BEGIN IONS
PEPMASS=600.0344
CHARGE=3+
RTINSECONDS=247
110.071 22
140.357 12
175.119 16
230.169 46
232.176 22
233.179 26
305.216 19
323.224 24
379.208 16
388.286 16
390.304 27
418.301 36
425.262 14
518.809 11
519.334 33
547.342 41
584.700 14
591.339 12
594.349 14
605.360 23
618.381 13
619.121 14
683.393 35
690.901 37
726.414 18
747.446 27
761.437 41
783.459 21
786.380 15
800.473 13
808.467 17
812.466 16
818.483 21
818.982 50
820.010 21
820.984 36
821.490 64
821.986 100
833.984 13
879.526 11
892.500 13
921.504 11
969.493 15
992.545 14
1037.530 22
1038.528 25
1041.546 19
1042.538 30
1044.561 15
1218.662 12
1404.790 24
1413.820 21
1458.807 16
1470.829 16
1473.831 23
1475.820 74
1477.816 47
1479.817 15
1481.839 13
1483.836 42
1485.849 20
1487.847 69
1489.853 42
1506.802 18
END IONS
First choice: [+304.2071]-IEVDK[+304.2071]N[-17.0265]GK[+304.2071]
Conf.: low
What each peak is: 305.216 intact tag, 390.304 a_1, 418.301 b_1, 519.334 y_4++, 547.342 b_2, 605.360 y_3, 690.901 y_7++, 761.437 b_4

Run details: The sample under study is from Homo sapiens. Experimental condition: run type: fraction series; material: spinal cord tissue; extract: high-pH reversed-phase peptide fraction; fraction: 05. Peptides were generated by digestion with trypsin. Measured on Orbitrap Astral (HCD).